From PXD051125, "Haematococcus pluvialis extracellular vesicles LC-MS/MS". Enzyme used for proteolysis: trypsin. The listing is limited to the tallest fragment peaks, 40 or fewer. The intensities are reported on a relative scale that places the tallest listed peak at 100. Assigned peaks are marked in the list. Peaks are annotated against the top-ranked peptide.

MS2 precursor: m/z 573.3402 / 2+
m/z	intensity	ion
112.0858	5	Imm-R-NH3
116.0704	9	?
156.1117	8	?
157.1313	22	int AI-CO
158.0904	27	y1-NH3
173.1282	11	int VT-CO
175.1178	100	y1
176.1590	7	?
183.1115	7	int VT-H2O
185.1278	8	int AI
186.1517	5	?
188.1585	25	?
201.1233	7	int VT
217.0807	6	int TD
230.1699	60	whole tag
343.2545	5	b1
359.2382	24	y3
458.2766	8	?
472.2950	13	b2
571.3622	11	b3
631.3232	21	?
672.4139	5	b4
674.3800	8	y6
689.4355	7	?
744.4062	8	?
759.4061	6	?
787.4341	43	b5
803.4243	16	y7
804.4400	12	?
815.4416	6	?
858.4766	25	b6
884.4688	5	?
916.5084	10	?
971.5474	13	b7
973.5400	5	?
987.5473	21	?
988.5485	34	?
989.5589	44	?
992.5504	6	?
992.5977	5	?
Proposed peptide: [+229.1629]-LEVTDAIR (prob. 99%)
PTMs: a TMT 6/10/11-plex tag on the N-terminus
Theoretical neutral mass: 1144.6655 Da
Bond coverage: 7 of 7
Precursor neutral mass: 1144.666 Da